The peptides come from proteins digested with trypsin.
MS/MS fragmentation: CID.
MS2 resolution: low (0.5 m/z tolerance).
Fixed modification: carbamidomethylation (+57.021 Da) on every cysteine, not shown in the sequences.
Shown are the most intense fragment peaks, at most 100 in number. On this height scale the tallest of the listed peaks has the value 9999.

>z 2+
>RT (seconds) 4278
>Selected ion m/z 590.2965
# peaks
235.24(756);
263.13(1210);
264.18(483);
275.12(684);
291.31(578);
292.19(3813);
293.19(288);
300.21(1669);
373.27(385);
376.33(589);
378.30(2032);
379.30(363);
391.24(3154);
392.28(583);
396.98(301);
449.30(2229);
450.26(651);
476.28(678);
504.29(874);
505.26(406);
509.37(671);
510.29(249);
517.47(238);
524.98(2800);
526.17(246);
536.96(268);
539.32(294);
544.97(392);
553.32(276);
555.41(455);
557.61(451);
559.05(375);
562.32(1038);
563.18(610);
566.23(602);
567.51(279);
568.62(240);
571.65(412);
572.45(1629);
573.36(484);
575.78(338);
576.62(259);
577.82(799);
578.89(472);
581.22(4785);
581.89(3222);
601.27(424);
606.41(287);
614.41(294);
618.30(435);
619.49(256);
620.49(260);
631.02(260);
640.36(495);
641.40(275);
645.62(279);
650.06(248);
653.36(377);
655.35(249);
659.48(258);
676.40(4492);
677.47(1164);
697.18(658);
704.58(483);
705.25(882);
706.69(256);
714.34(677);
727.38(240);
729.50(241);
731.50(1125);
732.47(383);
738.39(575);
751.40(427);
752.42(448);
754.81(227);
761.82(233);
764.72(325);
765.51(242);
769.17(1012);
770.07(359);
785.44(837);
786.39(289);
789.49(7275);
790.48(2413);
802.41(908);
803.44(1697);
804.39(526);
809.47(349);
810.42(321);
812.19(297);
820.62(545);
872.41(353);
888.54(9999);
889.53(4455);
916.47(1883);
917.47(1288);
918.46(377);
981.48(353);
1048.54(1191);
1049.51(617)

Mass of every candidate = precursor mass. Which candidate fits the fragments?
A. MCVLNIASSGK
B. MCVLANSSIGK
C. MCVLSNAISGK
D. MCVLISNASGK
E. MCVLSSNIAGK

A, which is MCVLNIASSGK. Series b and y, matched ions: 15 for A, 8 for B, 11 for C, 13 for D and 9 for E.

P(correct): 99%
Labelled peaks: y9 888.54; y8 789.49; precursor-H2O 2+ 581.22; y7 676.40; b2 292.19; b3 391.24; y10 2+ 524.98; y8 iso1 790.48; y5 449.30; y4 378.30; y10 1048.54; y7 iso1 677.47; b6 731.50; y6 562.32; b7 802.41; b4 504.29; b7-NH3 785.44; a4 476.28; b6-NH3 714.34; y5 iso1 450.26; y10 iso1 1049.51; b3 iso1 392.28; y3 291.31; b5 618.30; b5-NH3 601.27; b3-H2O 373.27; b6 iso1 732.47; y4 iso1 379.30; b8-NH3 872.41; b7-NH3 iso1 786.39